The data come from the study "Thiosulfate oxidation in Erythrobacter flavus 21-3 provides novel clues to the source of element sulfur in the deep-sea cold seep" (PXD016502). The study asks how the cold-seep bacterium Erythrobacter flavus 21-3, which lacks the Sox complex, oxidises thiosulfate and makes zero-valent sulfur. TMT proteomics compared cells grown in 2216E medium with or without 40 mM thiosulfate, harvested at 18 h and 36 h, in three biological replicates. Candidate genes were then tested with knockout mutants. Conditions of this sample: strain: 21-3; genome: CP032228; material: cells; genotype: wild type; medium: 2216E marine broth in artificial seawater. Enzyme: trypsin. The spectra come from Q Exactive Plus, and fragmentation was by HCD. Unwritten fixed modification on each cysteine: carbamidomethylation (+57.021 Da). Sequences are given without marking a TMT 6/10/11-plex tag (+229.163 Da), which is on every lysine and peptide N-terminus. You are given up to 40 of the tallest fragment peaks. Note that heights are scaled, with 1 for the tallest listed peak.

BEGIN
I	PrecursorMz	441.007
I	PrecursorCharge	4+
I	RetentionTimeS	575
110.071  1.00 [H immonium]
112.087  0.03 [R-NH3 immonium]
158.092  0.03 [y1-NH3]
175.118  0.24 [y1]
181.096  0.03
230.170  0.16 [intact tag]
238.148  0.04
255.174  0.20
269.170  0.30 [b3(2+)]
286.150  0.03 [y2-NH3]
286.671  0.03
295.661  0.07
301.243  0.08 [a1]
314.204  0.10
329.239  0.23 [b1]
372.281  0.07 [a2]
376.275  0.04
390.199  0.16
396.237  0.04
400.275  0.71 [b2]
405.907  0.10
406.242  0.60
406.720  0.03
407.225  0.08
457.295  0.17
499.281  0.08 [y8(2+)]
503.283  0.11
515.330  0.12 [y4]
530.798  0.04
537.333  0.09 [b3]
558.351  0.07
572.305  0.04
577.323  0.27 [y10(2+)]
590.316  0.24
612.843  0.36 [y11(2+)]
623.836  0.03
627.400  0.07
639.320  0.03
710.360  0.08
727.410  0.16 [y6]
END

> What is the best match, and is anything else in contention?
VAHAGVNRPDVIQR, 99%